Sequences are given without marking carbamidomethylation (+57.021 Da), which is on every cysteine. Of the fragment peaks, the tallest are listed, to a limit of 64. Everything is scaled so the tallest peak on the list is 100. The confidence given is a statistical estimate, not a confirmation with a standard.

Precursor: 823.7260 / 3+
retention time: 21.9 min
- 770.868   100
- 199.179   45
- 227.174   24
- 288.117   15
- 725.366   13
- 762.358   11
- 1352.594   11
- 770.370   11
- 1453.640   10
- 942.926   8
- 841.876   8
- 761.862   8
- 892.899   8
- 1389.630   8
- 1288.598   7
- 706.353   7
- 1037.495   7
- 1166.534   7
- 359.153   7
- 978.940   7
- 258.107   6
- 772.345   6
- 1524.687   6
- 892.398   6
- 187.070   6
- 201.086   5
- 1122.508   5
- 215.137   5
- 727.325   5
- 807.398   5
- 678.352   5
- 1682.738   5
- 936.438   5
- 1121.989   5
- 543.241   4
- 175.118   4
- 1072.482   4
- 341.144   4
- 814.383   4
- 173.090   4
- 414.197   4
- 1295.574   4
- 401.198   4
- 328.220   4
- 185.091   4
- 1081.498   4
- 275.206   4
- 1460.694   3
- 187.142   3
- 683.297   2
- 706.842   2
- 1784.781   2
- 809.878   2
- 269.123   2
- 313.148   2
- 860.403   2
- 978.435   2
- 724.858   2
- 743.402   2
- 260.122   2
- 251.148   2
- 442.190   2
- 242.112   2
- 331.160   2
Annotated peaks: 199.179: a2, 227.174: b2, 288.117: internal-TGE, 1352.594: y11, 1453.640: y12, 942.926: y17++, 841.876: y15++, 892.899: y16++ iso1, 1288.598: y11-CH4SO, 1037.495: y8, 1166.534: y9, 359.153: internal-TGEA, 258.107: internal-GEA, 1524.687: y13, 892.398: y16++, 727.325: y12++, 807.398: y6, 678.352: y5, 1682.738: y15, 936.438: y7, 1121.989: y21++, 1295.574: y10, 401.198: internal-LTGE, 328.220: b3, 275.206: y2, 809.878: y15-CH4SO++, 860.403: y16-CH4SO++, 978.435: y18++, 743.402: y6-CH4SO, 260.122: internal-TTG, 242.112: internal-TTG-H2O, 331.160: internal-ATTG
Rank 1: ILTGEATTGTATGEETEEM[+15.9949]QQKK [99%]
Mods: oxidation on M19; Monoisotopic mass: 2468.1588 Da; Mass error: -1.1 ppm; Matched intensity: 48%; Cleavages seen: 16 of 22; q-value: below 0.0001; Protein match: Band 7 domain-containing protein (PTTT1_LOCUS1349, A0A8J9SD25); Position in protein: 361-383; Taxon: Phaeodactylum tricornutum; Observed mass: 2468.156 Da

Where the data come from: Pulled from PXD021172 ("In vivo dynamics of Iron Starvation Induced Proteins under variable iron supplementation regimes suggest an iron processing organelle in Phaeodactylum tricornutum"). The material is from Phaeodactylum tricornutum. Recorded for this sample: material: cells. The digest was prepared with trypsin. Analysis was carried out on Q Exactive Plus.